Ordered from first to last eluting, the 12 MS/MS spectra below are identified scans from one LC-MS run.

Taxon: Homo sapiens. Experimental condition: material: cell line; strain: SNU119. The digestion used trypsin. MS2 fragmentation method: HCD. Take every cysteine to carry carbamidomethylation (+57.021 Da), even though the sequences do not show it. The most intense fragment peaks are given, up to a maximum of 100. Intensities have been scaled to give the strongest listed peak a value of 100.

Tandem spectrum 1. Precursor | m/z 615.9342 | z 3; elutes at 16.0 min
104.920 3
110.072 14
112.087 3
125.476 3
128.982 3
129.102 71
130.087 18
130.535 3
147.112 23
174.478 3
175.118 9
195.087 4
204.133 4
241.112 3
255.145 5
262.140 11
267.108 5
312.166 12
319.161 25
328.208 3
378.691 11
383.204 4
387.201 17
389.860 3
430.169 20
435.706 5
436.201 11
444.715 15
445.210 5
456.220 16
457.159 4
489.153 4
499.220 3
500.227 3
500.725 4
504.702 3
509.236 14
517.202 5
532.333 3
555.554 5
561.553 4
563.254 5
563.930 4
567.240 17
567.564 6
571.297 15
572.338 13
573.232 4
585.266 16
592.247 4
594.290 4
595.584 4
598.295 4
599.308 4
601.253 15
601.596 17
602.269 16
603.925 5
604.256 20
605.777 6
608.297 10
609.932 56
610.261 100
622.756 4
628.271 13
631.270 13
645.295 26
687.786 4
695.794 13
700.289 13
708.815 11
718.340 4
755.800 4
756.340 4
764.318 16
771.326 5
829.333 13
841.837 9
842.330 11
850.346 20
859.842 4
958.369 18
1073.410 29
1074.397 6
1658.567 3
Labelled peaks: {"110.07": "imm H", "112.09": "imm R-NH3", "129.10": "y1-H2O+", "130.09": "y1-NH3+", "147.11": "y1+", "195.09": "int(HG)", "262.14": "y2+", "267.11": "int(EH)", "319.16": "y3+", "378.69": "b6-NH3++", "387.20": "b6++", "430.17": "b3+", "435.71": "b7-H2O++", "436.20": "b7-NH3++", "444.72": "b7++", "456.22": "y4+", "500.23": "b8-H2O++", "500.73": "b8-NH3++", "509.24": "b8++", "517.20": "b4+", "563.25": "y14+++", "585.27": "y5+", "592.25": "y10-H2O++", "601.25": "y10++", "609.93": "prec-H2O+++", "610.26": "prec-NH3+++", "622.76": "b10-NH3++", "628.27": "b5-NH3+", "631.27": "b10++", "645.30": "b5+", "695.79": "b11++", "700.29": "y6+", "708.82": "y12++", "755.80": "b12-NH3++", "764.32": "b12++", "829.33": "y7+", "841.84": "b14-NH3++", "850.35": "b14++", "958.37": "y8+", "1073.41": "y9+"}
Rank 1: (carb)-DRDSKKDEEDEHGDK
Est. probability: 0.99

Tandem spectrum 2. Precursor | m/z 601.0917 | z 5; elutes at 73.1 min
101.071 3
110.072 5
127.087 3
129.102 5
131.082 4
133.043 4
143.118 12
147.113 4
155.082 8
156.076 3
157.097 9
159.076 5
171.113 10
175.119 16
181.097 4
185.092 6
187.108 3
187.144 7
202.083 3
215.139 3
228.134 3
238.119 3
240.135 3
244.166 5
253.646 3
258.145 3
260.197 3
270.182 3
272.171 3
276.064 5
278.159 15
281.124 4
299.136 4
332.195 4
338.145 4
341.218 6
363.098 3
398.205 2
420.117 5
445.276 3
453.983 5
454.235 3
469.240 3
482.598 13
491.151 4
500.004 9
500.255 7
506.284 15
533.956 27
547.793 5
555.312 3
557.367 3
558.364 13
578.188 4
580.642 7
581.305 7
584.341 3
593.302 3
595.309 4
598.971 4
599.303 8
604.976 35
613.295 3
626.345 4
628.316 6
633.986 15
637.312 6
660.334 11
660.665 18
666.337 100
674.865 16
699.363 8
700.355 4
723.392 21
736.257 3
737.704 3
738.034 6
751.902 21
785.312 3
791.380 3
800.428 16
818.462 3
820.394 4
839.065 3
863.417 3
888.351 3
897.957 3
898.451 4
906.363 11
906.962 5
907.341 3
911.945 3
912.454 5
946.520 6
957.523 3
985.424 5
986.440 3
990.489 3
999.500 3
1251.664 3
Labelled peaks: {"110.07": "imm H", "133.04": "imm C(cam)", "143.12": "a2+", "171.11": "b2+", "175.12": "y1+", "240.14": "b3-H2O+", "258.15": "b3+", "278.16": "y4++", "363.10": "int(SCD)", "398.21": "b5-H2O+", "420.12": "int(GSCD)", "469.24": "b6-H2O+", "555.31": "y4+", "604.98": "y15+++", "613.30": "b8-H2O+", "633.99": "y16+++", "666.34": "y17+++", "699.36": "y18+++", "737.70": "y19+++", "738.03": "y19+++ M+1", "839.07": "y22+++", "888.35": "b10-H2O+", "897.96": "y15-H2O++", "898.45": "y15-NH3++", "906.36": "b10+", "906.96": "y15++", "990.49": "y8-NH3+"}
Rank 1: VASASAGSCDVPSPFNHRPGSHLDSHRR
Est. probability: 0.90

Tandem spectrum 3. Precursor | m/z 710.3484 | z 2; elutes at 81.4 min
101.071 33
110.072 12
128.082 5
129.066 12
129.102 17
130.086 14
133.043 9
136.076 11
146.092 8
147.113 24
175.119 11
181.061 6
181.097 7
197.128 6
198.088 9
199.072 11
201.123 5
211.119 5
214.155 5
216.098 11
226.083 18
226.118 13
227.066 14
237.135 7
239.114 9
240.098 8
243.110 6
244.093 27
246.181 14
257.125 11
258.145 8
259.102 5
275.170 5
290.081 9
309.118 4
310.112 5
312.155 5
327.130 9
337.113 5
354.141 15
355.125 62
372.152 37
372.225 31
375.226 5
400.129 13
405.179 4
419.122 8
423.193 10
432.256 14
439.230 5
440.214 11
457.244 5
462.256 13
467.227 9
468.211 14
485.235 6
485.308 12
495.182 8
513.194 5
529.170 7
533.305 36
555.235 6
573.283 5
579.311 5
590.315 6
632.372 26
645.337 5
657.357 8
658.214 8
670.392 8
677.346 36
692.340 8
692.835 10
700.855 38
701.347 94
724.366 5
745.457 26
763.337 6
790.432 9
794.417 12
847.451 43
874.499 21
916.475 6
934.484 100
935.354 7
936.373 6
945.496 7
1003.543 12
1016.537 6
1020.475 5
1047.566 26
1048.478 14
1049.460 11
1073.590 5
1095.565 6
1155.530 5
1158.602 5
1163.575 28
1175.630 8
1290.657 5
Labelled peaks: {"101.07": "a1+", "129.10": "y1-H2O+", "130.09": "y1-NH3+", "147.11": "y1+", "201.12": "int(IS)", "216.10": "a2+", "226.08": "b2-H2O+", "227.07": "b2-NH3+", "244.09": "b2+", "246.18": "y2+", "258.15": "int(ISG)", "354.14": "b3-H2O+", "355.13": "b3-NH3+", "372.15": "b3+", "375.23": "y3+", "457.24": "a4+", "462.26": "y4+", "467.23": "b4-H2O+", "468.21": "b4-NH3+", "485.24": "b4+", "555.24": "b5-NH3+", "573.28": "y5-NH3+", "579.31": "y11-H2O++", "590.32": "y5+", "677.35": "y6+", "700.86": "prec-H2O++", "701.35": "prec-NH3++", "724.37": "b7-H2O+", "790.43": "y7+", "847.45": "y8+", "916.48": "y9-H2O+", "934.48": "y9+", "1047.57": "y10+", "1155.53": "b11-H2O+", "1158.60": "y11-NH3+", "1175.63": "y11+", "1290.66": "y12+"}
Rank 1: QDQISGLSQSEVK isolated at M+1
Est. probability: 0.90

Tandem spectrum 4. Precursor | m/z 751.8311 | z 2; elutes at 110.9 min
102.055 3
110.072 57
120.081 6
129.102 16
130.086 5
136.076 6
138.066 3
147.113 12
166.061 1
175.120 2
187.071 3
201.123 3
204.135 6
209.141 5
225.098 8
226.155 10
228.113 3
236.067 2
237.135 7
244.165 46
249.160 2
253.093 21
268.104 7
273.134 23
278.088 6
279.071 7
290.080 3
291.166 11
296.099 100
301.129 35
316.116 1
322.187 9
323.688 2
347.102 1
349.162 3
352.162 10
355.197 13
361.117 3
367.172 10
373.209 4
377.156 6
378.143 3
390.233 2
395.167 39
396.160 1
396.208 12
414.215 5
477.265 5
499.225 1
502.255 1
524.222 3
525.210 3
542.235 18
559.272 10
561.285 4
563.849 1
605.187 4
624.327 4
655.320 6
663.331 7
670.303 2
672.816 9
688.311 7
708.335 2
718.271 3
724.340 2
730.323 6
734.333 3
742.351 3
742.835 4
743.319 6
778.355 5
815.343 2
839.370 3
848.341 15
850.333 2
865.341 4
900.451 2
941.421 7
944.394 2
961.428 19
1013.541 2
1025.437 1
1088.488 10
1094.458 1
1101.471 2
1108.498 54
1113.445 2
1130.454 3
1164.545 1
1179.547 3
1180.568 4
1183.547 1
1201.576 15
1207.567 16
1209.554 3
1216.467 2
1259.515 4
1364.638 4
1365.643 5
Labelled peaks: {"102.06": "imm E", "110.07": "imm H", "120.08": "imm F", "129.10": "y1-H2O+", "130.09": "y1-NH3+", "147.11": "y1+", "187.07": "int(EG)", "209.14": "int(HV-CO)", "226.16": "y2-H2O+", "237.14": "int(HV)", "244.17": "y2+", "268.10": "a2+", "278.09": "b2-H2O+", "290.08": "int(CE)", "296.10": "b2+", "316.12": "int(EGE)", "347.10": "int(CEG)", "355.20": "y3-H2O+", "367.17": "a3+", "373.21": "y3+", "377.16": "b3-H2O+", "395.17": "b3+", "502.26": "y4+", "524.22": "b4-H2O+", "542.24": "b4+", "559.27": "y5+", "655.32": "b5+", "670.30": "y6-H2O+", "672.82": "y11++", "688.31": "y6+", "743.32": "prec-NH3++", "815.34": "b6+", "848.34": "y7+", "944.39": "b7+", "961.43": "y8+", "1108.50": "y9+", "1130.45": "b9+", "1207.57": "y10+"}
Rank 1: (carb)-DHVFLCEGEEPK
Est. probability: 0.90

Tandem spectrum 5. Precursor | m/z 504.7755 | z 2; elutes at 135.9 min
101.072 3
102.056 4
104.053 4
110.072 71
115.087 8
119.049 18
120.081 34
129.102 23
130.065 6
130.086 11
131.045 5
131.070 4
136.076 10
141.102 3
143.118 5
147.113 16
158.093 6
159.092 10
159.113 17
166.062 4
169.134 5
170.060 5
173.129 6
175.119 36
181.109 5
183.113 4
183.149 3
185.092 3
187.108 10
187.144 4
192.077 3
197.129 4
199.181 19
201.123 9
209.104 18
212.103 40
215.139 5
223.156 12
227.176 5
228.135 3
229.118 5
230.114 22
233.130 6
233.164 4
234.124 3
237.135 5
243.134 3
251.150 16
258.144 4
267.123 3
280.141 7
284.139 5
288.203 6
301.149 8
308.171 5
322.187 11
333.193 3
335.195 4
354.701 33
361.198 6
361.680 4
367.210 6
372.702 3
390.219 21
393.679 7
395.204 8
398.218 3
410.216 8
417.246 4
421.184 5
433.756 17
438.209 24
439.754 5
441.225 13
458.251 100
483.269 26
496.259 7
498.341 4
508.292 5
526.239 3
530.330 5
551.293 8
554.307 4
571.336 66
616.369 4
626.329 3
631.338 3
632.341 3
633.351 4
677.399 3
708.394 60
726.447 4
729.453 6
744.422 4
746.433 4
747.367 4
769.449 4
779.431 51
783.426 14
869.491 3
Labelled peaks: {"110.07": "imm H", "131.05": "b1+", "158.09": "y1-NH3+", "159.09": "imm W", "175.12": "y1+", "181.11": "int(AH-CO)", "209.10": "int(AH)", "212.10": "b2-H2O+", "223.16": "int(HL-CO)", "230.11": "b2+", "251.15": "int(HL)", "284.14": "int(PW)", "301.15": "b3+", "308.17": "int(VAH)", "322.19": "int(AHL)", "354.70": "y5++", "361.20": "y2+", "390.22": "y6++", "410.22": "a4+", "438.21": "b4+", "439.75": "y7++", "441.23": "y3-NH3+", "458.25": "y3+", "496.26": "prec-NH3++", "551.29": "b5+", "554.31": "y4-NH3+", "571.34": "y4+", "708.39": "y5+", "779.43": "y6+"}
Rank 1: (carb)-SVAHLPWR
Est. probability: 0.99

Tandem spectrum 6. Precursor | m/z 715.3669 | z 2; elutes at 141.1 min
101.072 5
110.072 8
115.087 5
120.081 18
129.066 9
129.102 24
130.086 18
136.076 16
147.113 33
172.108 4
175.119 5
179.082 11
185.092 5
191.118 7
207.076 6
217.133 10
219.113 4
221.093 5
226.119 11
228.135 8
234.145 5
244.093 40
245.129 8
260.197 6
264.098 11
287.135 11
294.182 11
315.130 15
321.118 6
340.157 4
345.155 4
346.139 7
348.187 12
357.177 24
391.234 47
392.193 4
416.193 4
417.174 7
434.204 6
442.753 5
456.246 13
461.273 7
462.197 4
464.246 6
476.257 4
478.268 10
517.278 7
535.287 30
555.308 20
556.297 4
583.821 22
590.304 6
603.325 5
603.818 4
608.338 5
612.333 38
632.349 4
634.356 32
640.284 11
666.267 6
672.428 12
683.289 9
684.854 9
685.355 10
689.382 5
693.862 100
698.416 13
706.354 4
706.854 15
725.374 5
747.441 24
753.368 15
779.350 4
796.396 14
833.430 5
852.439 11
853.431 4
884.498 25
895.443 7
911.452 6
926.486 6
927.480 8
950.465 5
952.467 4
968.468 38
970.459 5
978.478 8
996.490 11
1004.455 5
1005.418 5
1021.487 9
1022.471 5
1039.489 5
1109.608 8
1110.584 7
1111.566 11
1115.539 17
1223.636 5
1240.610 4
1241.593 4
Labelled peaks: {"101.07": "imm Q", "110.07": "imm H", "120.08": "imm F", "129.10": "y1-H2O+", "130.09": "y1-NH3+", "136.08": "imm Y", "147.11": "y1+", "179.08": "a1+", "185.09": "int(SP)", "207.08": "b1+", "217.13": "int(PF-CO)", "226.12": "int(PQ)", "245.13": "int(PF)", "264.10": "b2+", "294.18": "y2+", "321.12": "b3+", "391.23": "y3+", "442.75": "y8++", "478.27": "y4+", "517.28": "y5-H2O+", "535.29": "y5+", "555.31": "y10++", "583.82": "y11++", "603.33": "y12-H2O++", "603.82": "y12-NH3++", "612.33": "y12++", "632.35": "int(PQHIVG)", "634.36": "y6+", "666.27": "b6-NH3+", "683.29": "b6+", "706.35": "prec-H2O++", "706.85": "prec-NH3++", "747.44": "y7+", "779.35": "b7-NH3+", "884.50": "y8+", "895.44": "b8+", "952.47": "b9+", "1021.49": "b10-H2O+", "1022.47": "b10-NH3+", "1039.49": "b10+", "1109.61": "y10+"}
Rank 1: (carb)-YGGPQHIVGSPFK
Est. probability: 0.99

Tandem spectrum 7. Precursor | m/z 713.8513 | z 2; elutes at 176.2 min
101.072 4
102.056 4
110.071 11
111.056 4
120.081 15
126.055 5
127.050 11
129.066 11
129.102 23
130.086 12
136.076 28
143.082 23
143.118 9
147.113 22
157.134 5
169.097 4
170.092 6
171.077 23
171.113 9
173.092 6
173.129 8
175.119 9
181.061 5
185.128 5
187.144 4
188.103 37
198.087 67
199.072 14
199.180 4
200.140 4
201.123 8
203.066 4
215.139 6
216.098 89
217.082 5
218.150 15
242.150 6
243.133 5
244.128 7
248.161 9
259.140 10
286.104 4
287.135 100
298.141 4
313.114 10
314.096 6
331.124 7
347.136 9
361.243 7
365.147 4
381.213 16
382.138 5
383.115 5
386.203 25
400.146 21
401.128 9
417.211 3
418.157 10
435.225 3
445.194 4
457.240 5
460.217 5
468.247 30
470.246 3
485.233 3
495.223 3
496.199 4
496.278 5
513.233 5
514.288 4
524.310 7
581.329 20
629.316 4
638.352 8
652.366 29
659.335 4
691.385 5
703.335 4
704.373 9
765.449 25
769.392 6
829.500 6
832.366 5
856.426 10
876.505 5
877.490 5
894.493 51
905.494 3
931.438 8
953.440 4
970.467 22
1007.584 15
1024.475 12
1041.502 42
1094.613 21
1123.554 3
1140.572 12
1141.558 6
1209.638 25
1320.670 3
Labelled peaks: {"129.10": "y1-H2O+", "130.09": "y1-NH3+", "136.08": "imm Y", "143.08": "int(AA)", "143.12": "int(AV-CO)", "147.11": "y1+", "171.11": "int(AV)", "187.14": "int(LT-CO)", "188.10": "a2+", "198.09": "b2-H2O+", "215.14": "int(LT)", "216.10": "b2+", "242.15": "int(AAV)", "248.16": "y2+", "259.14": "a3+", "287.14": "b3+", "361.24": "y3+", "386.20": "b4+", "457.24": "b5+", "524.31": "y4+", "638.35": "y5+", "769.39": "y6+", "856.43": "y7+", "953.44": "y8-NH3+", "970.47": "y8+", "1024.48": "y9-NH3+", "1041.50": "y9+", "1123.55": "y10-NH3+", "1140.57": "y10+"}
Rank 1: (carb)-TAAVANSMNYLTK
Est. probability: 0.90

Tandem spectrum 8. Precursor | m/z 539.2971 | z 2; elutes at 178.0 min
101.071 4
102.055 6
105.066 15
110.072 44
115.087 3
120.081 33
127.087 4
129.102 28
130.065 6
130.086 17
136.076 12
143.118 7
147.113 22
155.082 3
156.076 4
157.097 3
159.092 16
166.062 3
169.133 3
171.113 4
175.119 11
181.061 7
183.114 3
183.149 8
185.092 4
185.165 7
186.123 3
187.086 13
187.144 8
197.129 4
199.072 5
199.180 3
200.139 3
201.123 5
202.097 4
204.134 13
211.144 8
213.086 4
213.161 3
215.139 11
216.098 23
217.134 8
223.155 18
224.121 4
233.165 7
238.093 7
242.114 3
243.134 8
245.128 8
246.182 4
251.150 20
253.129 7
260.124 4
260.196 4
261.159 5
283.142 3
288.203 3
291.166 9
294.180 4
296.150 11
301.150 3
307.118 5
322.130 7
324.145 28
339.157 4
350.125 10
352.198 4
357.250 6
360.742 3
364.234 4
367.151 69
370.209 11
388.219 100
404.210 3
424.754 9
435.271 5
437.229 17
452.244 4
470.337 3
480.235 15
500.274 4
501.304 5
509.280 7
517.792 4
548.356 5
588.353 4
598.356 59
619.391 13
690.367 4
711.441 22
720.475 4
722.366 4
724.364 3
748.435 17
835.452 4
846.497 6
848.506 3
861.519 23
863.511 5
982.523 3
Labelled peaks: {"110.07": "imm H", "129.10": "y1-H2O+", "130.09": "y1-NH3+", "147.11": "y1+", "157.10": "int(PS-CO)", "159.09": "imm W", "183.15": "int(IP-CO)", "185.09": "int(PS)", "186.12": "y2-H2O+", "202.10": "a1+", "204.13": "y2+", "211.14": "int(IP)", "223.16": "int(HI-CO)", "242.11": "int(PSG)", "251.15": "int(HI)", "291.17": "y3+", "339.16": "a2+", "367.15": "b2+", "370.21": "y4-H2O+", "388.22": "y4+", "424.75": "y8++", "452.24": "a3+", "480.24": "b3+", "501.30": "y5+", "598.36": "y6+", "690.37": "b5+", "711.44": "y7+", "848.51": "y8+"}
Rank 1: (carb)-WHIPIPSGK
Est. probability: 0.99

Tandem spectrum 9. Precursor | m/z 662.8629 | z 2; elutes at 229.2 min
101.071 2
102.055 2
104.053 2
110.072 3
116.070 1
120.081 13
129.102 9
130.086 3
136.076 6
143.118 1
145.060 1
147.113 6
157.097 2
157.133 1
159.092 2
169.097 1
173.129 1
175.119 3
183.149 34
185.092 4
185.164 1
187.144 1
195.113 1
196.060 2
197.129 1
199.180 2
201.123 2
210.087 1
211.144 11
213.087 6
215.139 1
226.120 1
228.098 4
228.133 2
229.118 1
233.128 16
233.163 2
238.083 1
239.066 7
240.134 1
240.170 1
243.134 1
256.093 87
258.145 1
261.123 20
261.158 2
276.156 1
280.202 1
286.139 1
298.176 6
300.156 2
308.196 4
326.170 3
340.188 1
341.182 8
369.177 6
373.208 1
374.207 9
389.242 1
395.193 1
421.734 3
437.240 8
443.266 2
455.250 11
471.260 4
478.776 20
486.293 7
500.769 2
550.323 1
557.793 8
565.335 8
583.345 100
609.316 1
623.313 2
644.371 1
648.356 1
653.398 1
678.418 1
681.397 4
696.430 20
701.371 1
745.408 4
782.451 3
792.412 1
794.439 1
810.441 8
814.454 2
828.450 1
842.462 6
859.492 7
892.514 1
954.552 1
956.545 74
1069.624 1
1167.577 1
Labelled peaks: {"102.06": "imm E", "129.10": "y1-H2O+", "130.09": "y1-NH3+", "136.08": "imm Y", "147.11": "y1+", "183.15": "int(PI-CO)", "195.11": "int(PP)", "211.14": "int(PI)", "215.14": "int(LE-CO)", "228.10": "a2+", "233.13": "int(PY-CO)", "238.08": "b2-H2O+", "243.13": "int(LE)", "256.09": "b2+", "258.15": "y2-H2O+", "261.12": "int(PY)", "276.16": "y2+", "308.20": "int(PIP)", "340.19": "int(PLE)", "341.18": "a3+", "369.18": "b3+", "374.21": "int(IPY)", "389.24": "y3+", "421.73": "y7-NH3++", "437.24": "int(PPLE)", "471.26": "int(PIPY)", "478.78": "y8++", "486.29": "y4+", "565.34": "y5-H2O+", "583.35": "y5+", "678.42": "y6-H2O+", "681.40": "int(PIPYLP)", "696.43": "y6+", "842.46": "y7-NH3+", "859.49": "y7+", "956.55": "y8+", "1069.62": "y9+"}
Rank 1: (carb)-DPIPYLPPLEK
Est. probability: 0.99

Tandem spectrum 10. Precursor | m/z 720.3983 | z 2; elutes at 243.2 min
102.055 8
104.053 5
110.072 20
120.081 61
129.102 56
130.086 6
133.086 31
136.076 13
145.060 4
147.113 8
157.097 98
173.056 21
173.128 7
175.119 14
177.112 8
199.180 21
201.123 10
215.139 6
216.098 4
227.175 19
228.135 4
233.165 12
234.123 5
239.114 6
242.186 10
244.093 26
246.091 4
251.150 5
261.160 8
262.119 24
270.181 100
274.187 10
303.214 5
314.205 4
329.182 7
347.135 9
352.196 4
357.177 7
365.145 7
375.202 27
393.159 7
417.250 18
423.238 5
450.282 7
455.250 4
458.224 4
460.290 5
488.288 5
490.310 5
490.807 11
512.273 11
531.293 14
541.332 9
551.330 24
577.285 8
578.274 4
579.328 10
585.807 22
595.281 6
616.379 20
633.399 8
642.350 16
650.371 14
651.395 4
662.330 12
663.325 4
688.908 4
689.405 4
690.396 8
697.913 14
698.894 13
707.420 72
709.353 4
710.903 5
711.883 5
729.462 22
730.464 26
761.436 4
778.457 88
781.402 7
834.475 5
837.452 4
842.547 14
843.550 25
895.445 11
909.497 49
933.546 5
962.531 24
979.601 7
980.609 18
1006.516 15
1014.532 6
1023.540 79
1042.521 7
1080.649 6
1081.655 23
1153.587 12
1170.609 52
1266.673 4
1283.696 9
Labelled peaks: {"104.05": "imm M", "120.08": "imm F", "129.10": "a1+", "130.09": "y1-NH3+", "147.11": "y1+", "157.10": "b1+", "173.13": "int(VT-CO)", "201.12": "int(VT)", "228.14": "int(AGV)", "233.17": "int(LF-CO)", "234.12": "int(FN-CO)", "242.19": "a2+", "246.09": "int(NM)", "261.16": "int(LF)", "262.12": "int(FN)", "270.18": "b2+", "303.21": "y2+", "329.18": "int(AGVT)", "375.20": "int(LFN)", "393.16": "int(FNM)", "417.25": "b3+", "450.28": "y3+", "455.25": "y8++", "512.27": "y9++", "531.29": "b4+", "551.33": "y4+", "585.81": "y10++", "642.35": "y11++", "662.33": "b5+", "689.41": "y6-H2O+", "690.40": "y6-NH3+", "707.42": "y6+", "711.88": "prec-NH3++", "761.44": "y7-NH3+", "778.46": "y7+", "909.50": "y8+", "1006.52": "y9-NH3+", "1023.54": "y9+", "1153.59": "y10-NH3+", "1170.61": "y10+", "1266.67": "y11-NH3+", "1283.70": "y11+"}
Rank 1: (carb)-LLFNMAGVTFRK
Est. probability: 0.99

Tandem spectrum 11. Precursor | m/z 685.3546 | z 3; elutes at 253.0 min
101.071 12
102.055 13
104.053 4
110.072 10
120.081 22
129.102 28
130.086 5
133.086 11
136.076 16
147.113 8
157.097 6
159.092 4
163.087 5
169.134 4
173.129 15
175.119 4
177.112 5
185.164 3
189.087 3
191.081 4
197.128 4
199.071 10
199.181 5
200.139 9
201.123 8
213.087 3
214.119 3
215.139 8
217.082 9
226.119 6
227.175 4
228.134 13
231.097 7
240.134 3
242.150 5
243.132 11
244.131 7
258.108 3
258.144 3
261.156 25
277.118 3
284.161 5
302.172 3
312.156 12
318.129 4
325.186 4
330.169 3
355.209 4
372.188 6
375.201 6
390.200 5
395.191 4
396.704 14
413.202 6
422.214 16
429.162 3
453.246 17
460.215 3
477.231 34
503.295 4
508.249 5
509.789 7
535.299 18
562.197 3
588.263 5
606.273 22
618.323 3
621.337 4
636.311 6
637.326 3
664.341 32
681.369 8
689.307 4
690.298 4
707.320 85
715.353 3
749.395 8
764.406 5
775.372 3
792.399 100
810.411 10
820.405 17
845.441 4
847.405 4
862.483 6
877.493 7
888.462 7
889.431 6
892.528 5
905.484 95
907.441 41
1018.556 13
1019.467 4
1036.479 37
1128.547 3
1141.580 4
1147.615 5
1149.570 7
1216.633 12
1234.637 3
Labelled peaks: {"101.07": "imm Q", "102.06": "imm E", "110.07": "imm H", "129.10": "a1+", "130.09": "y1-NH3+", "147.11": "y1+", "157.10": "b1+", "173.13": "int(SI-CO)", "189.09": "int(ES-CO)", "197.13": "int(IT-H2O)", "199.07": "int(ES-H2O)", "199.18": "int(LL-CO)", "201.12": "int(SI)", "213.09": "int(TE-H2O)", "215.14": "int(IT)", "217.08": "int(ES)", "227.18": "int(LL)", "231.10": "int(TE)", "242.15": "int(QL)", "243.13": "int(LE)", "244.13": "y2-NH3+", "258.11": "int(EQ)", "261.16": "y2+", "284.16": "int(SIT-H2O)", "302.17": "int(SIT)", "312.16": "int(LES-H2O)", "318.13": "int(TES)", "330.17": "int(LES)", "372.19": "y3-H2O+", "390.20": "y3+", "396.70": "b6++", "422.21": "b3+", "453.25": "b7++", "477.23": "y4+", "508.25": "int(QHLE)", "509.79": "b8++", "535.30": "b4+", "588.26": "y5-H2O+", "606.27": "y5+", "664.34": "b5+", "689.31": "y6-H2O+", "690.30": "y6-NH3+", "707.32": "y6+", "764.41": "a6+", "775.37": "b6-NH3+", "792.40": "b6+", "820.41": "y7+", "877.49": "a7+", "888.46": "b7-NH3+", "889.43": "y8-H2O+", "905.48": "b7+", "907.44": "y8+", "1036.48": "y9+", "1147.62": "b9+", "1149.57": "y10+", "1216.63": "b10-H2O+", "1234.64": "b10+"}
Rank 1: (carb)-IQHLEQLLESITESENK
Est. probability: 0.99

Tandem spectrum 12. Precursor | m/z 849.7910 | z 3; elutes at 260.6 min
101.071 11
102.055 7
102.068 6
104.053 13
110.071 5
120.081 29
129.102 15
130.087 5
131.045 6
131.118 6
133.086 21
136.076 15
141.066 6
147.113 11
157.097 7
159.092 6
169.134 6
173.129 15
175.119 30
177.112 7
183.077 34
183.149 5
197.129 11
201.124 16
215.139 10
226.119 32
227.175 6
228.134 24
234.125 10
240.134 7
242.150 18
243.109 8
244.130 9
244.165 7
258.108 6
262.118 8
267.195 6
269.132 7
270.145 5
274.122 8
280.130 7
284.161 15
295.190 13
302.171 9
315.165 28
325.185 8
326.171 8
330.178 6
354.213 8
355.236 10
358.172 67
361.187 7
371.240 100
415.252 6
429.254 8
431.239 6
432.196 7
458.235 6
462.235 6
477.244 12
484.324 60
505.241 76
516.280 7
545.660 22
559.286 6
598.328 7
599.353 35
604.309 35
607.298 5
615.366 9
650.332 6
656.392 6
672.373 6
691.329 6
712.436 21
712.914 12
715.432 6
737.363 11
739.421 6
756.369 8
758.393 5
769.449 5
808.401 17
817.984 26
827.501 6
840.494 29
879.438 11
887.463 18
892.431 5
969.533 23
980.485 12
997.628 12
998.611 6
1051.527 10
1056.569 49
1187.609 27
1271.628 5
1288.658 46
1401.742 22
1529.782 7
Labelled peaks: {"101.07": "imm Q", "102.06": "imm E", "104.05": "imm M", "120.08": "imm F", "131.05": "b1+", "169.13": "int(PV-CO)", "175.12": "y1+", "197.13": "int(PV)", "215.14": "int(TL)", "226.12": "b2-H2O+", "227.18": "int(LL)", "228.13": "int(LN)", "234.13": "int(NF-CO)", "242.15": "int(LQ)", "244.13": "b2+", "258.11": "int(EQ)", "262.12": "int(NF)", "284.16": "int(STL-H2O)", "302.17": "int(STL)", "326.17": "int(DLP)", "330.18": "a3+", "354.21": "y3-NH3+", "355.24": "int(LLQ)", "358.17": "b3+", "361.19": "int(NFV)", "371.24": "y3+", "477.24": "a4+", "484.32": "y4+", "505.24": "b4+", "599.35": "y5+", "604.31": "b5+", "712.44": "y6+", "840.49": "y7+", "887.46": "b8-H2O+", "969.53": "y8+", "1056.57": "y9+", "1187.61": "y10+", "1271.63": "y11-NH3+", "1288.66": "y11+", "1401.74": "y12+"}
Rank 1: (carb)-SLNFVSTLLQITMSEQLDLPVR
Est. probability: 0.99